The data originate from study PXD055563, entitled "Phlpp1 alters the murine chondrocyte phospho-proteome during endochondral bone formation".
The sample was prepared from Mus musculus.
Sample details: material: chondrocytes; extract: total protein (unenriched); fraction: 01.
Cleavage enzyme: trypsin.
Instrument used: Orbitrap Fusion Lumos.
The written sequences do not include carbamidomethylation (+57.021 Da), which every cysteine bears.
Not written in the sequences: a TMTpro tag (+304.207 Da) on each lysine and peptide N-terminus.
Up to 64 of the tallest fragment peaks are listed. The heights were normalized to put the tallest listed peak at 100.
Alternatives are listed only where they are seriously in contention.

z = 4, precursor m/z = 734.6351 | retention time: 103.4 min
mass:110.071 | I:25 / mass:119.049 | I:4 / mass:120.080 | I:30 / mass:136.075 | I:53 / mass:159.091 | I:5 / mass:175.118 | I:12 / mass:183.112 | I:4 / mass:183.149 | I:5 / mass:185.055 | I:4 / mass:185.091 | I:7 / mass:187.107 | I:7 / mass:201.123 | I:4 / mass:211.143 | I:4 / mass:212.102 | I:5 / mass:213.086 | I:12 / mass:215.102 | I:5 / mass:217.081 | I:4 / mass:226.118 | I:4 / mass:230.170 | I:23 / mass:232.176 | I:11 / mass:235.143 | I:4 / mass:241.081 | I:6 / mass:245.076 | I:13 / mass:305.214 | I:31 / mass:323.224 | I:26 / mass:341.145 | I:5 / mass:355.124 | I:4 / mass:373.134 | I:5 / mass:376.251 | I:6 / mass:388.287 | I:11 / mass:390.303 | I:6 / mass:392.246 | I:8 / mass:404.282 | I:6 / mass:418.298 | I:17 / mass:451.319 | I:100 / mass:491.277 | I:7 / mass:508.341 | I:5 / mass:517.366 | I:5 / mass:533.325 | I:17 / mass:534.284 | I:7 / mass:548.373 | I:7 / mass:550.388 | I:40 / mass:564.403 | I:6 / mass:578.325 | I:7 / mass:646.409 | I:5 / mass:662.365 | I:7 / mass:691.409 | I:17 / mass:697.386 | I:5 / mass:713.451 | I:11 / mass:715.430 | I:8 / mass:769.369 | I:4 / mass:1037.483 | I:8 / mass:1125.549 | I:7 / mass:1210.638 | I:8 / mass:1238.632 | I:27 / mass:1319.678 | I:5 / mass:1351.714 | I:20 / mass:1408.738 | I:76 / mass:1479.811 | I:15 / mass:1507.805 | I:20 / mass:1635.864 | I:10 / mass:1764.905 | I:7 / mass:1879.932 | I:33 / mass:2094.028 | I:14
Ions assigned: 451.32 -> y1 +K; 550.39 -> y2 +V; 713.45 -> y3 +Y; 376.25 -> b1 +A; 491.28 -> b2 +D; 769.37 -> b4 +YD; 1125.55 -> b7 +REA; 1238.63 -> b8 +L; 1351.71 -> b9 +L; 1408.74 -> b10 +G; 1507.81 -> b11 +V; 1635.86 -> b12 +Q; 1764.91 -> b13 +E; 1879.93 -> b14 +D; 2094.03 -> b16 +VD; 1037.48 -> b6-NH3; 1210.64 -> a8; 1479.81 -> a11; 187.11 -> int. DV-CO; 215.10 -> int. DV; 217.08 -> int. ED-CO; 245.08 -> int. ED; 355.12 -> int. QED-H2O; 373.13 -> int. QED; 136.08 -> imm. Y; 305.21 -> whole tag
Possible identities: {"ADYDREALLGVQEDVDEYVK": 0.99}
Formula: C117[13C]14H205N27[15N]4O44 | Intensity explained: 60% | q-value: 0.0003 | Measured neutral mass: 2934.511 Da | Stretches of unproven order: Y3-D4, R5-A7, V15-D16